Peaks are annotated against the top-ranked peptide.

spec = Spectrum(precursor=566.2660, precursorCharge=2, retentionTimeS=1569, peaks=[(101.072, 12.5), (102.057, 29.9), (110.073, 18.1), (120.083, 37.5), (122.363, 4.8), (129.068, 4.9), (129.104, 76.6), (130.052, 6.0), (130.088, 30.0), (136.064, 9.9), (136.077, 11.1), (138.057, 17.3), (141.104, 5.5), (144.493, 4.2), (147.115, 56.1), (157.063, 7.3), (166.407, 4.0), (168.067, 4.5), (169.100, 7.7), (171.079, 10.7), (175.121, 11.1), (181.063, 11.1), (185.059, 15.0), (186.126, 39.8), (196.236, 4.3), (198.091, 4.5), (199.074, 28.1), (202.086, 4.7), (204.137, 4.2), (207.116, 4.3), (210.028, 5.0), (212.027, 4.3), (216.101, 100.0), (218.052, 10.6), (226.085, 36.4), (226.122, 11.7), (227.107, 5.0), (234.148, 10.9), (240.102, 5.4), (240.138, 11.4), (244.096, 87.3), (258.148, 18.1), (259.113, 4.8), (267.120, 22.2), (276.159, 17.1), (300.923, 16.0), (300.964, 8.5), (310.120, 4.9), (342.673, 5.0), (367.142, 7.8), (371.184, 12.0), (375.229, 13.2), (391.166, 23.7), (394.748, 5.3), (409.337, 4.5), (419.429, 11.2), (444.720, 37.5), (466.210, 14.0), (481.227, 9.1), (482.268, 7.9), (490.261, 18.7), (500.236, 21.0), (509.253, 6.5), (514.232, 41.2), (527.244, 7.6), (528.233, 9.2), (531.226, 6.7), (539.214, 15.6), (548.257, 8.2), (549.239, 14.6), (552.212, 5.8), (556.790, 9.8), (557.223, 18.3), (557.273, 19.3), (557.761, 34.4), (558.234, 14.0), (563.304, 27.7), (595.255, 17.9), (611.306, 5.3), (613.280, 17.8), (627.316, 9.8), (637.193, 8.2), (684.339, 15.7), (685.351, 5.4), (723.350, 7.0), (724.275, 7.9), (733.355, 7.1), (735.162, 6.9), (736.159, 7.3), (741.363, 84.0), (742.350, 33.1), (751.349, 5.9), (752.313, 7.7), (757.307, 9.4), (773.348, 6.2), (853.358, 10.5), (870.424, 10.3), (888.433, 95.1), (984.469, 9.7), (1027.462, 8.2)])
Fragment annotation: E immonium (102.057) | H immonium (110.073) | F immonium (120.083) | y1-H2O+ (129.104) | y1-NH3+ (130.088) | y1+ (147.115) | a2+ (216.101) | b2-H2O+ (226.085) | b2+ (244.096) | y2-H2O+ (258.148) | y2+ (276.159) | int(GHD) (310.120) | y6++ (342.673) | int(GGHD) (367.142) | y7++ (371.184) | y3+ (375.229) | b3+ (391.166) | y8++ (444.720) | y4+ (490.261) | y9-H2O++ (500.236) | y5+ (627.316) | y6+ (684.339) | y7-H2O+ (723.350) | y7+ (741.363) | b7+ (757.307) | y8-H2O+ (870.424) | y8+ (888.433)
Ranking:
#1 NEFGGHDVEK - very high, 99%
Error: +16.1 ppm | Backbone bonds with an ion: 8 of 9 | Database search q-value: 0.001 | Species: Carnobacterium maltaromaticum | Order not fixed by the main ion series: N1-E2

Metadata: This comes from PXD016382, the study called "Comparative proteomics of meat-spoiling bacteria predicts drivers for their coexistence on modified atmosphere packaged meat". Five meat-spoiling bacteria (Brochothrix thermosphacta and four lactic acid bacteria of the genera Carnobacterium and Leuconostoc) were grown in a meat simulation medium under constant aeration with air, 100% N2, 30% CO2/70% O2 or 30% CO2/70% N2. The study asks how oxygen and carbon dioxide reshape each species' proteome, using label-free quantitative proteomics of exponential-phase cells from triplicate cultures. Enzymatic digestion was performed using trypsin. Fragment spectra were generated by HCD and measured on Q Exactive HF-X.